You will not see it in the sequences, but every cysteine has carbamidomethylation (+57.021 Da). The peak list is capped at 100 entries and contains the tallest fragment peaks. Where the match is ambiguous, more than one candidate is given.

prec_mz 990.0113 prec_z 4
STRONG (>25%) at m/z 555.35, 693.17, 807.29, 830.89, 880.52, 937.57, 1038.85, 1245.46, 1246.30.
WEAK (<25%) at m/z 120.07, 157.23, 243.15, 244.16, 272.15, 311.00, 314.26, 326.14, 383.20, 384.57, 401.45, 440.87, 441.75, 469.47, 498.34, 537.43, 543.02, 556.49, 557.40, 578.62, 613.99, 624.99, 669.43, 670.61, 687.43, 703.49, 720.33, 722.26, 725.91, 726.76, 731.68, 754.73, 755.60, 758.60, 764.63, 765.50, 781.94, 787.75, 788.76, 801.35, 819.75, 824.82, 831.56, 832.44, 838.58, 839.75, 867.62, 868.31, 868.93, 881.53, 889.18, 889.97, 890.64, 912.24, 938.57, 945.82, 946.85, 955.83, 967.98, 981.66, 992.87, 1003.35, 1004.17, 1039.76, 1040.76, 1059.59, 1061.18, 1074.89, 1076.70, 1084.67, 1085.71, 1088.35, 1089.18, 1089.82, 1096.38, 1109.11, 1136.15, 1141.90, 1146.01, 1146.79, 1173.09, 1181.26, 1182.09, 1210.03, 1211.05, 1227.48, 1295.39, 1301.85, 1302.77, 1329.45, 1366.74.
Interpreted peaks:
mz,ion
272.15,y2
401.45,y3
498.34,y4
555.35,y5
880.52,y8
440.87,y8²⁺
937.57,y9
1084.67,y10
1141.90,y23²⁺
754.73,b13²⁺
838.58,b15²⁺
889.18,b16²⁺
945.82,b17²⁺
1003.35,b18²⁺
1038.85,b19²⁺
693.17,b19³⁺
1088.35,b20²⁺
1146.01,b21²⁺
1181.26,b22²⁺
1210.03,b23²⁺
1245.46,b24²⁺
1301.85,b25²⁺
868.31,b25³⁺
157.23,y1-H2O
120.07,immonium F
556.49,y5 M+1
881.53,y8 M+1
938.57,y9 M+1
1085.71,y10 M+1
Rank 1: AVIIDKDNRPAWQPATLDAVDAGAIEAAFGPLDGPEPR (confidence 99%)
Intensity explained: 44%
Bonds covered: 19 of 37
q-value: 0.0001
Taxon: Methylorubrum extorquens
Precursor neutral mass: 3956.016 Da

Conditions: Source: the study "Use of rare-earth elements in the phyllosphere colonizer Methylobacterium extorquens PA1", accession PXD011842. The sample is from Methylorubrum extorquens PA1. Experimental condition: strain: PA1; material: bacterial cells. The peptides come from proteins digested with trypsin. Acquisition details: instrument Orbitrap Fusion, fragmentation HCD. Fragment m/z values are accurate only to about 0.5.